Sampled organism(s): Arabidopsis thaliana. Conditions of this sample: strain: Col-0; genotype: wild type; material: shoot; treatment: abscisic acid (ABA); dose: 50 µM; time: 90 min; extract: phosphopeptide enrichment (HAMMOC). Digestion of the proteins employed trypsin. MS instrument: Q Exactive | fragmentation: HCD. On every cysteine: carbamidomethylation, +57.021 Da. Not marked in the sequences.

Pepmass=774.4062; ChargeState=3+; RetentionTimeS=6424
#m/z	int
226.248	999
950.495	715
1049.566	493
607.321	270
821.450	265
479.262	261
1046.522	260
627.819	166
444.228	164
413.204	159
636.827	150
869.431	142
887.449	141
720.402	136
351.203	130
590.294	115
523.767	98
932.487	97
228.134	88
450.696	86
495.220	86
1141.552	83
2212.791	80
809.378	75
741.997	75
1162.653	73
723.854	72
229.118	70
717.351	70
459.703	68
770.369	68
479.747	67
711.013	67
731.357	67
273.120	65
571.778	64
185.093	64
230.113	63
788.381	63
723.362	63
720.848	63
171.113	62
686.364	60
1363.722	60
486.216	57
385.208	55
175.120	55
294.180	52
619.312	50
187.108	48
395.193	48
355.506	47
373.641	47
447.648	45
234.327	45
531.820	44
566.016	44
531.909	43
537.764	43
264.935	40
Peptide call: QTTVQ[Deamidated]ATGVASNLVETIQGAGFK (favoured); or Q[Deamidated]TTVQATGVASNLVETIQGAGFK (outside chance)
Positional isomers that this scan does not fully resolve.
Neutral mass: 2320.197 Da
Interpreted peaks, taking the likeliest candidate: {"y9+": 950.50, "y10+": 1049.57, "y6+": 607.32, "y8+": 821.45, "y5+": 479.26, "b4-NH3+": 413.20, "b9-H2O+": 869.43, "b9+": 887.45, "y7+": 720.40, "y3+": 351.20, "y6-NH3+": 590.29, "y9-H2O+": 932.49, "int NL": 228.13, "b12-H2O+": 1141.55, "y11+": 1162.65, "int VQ[Deamidated]": 229.12, "b8-H2O+": 770.37, "b7+": 731.36, "int ASN": 273.12, "b2+": 230.11, "b8+": 788.38, "int VA": 171.11, "y13+": 1363.72, "y2+": 294.18}